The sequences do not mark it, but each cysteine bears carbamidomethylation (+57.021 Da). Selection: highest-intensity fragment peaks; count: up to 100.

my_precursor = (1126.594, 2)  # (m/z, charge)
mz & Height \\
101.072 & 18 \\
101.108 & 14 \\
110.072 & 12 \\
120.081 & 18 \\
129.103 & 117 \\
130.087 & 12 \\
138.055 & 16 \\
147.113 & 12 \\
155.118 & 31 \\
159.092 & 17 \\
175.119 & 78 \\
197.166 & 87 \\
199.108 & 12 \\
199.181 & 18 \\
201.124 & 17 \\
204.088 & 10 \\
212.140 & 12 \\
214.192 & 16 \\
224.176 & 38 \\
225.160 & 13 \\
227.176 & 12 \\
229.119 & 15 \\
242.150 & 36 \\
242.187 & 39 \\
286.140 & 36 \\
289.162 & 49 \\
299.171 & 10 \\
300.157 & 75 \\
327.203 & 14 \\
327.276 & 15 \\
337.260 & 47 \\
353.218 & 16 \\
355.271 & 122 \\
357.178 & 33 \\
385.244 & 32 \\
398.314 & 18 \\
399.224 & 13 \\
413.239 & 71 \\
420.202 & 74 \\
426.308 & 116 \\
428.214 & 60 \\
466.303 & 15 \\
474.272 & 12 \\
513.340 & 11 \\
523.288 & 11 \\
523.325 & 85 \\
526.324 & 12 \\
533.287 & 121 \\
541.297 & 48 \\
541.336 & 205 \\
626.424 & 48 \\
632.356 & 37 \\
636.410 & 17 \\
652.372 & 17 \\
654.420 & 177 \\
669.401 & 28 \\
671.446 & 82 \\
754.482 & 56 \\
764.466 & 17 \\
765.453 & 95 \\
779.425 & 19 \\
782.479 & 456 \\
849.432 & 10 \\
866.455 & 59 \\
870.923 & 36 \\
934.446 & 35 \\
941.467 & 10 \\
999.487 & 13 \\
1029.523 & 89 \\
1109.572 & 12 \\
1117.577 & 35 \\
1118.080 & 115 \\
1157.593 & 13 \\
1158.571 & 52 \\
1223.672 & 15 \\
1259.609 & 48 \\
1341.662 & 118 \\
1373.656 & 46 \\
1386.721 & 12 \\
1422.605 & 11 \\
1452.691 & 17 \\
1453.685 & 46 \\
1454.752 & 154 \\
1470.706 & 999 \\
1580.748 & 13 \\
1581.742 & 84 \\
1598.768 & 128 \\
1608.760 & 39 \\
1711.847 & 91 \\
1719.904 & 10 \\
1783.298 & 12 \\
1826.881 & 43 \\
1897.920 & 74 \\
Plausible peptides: {"KLIADLQPNTEYSFVLMNR": 0.99}
Modifications: none; Theoretical neutral mass: 2251.1671 Da; Bonds covered: 17 of 18; Source protein: Receptor-type tyrosine-protein phosphatase F (PTPRF, P10586); Species: Homo sapiens; Measured neutral mass: 2251.173 Da; Order not fixed by the main ion series: K1-L2
Peak assignments:
ion	m/z
Imm-Q	101.072
a1	101.108
Imm-F	120.081
y1	175.119
internal LI-CO	199.181
internal DL-CO	201.124
a2	214.192
b2-H2O	224.176
b2-NH3	225.160
internal LI	227.176
internal DL	229.119
internal LQ	242.150
b2	242.187
y2	289.162
internal IAD	300.157
a3	327.276
b3-H2O	337.260
b3	355.271
internal DLQ	357.178
a4	398.314
internal LIAD	413.239
y3	420.202
b4	426.308
internal ADLQ	428.214
a5	513.340
b5-H2O	523.325
y4	533.287
b5	541.336
a6	626.424
y5	632.356
b6-H2O	636.410
b6	654.420
a7	754.482
b7-H2O	764.466
b7-NH3	765.453
y6	779.425
b7	782.479
y7-NH3	849.432
y7	866.455
y8	1029.523
p-H2O++	1117.577
p-NH3++	1118.080
y9	1158.571
b11	1223.672
y10	1259.609
y11	1373.656
b12	1386.721
y12-H2O	1452.691
y12-NH3	1453.685
y12	1470.706
y13-H2O	1580.748
y13-NH3	1581.742
y13	1598.768
y14	1711.847
b15	1719.904
y15	1826.881
y16	1897.920

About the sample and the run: The sample under study is from Homo sapiens. Conditions of this sample: material: bladder tissue; method: LC-MS/MS, Q Exactive HF. The digesting enzyme was trypsin. The peptide ions were fragmented by HCD.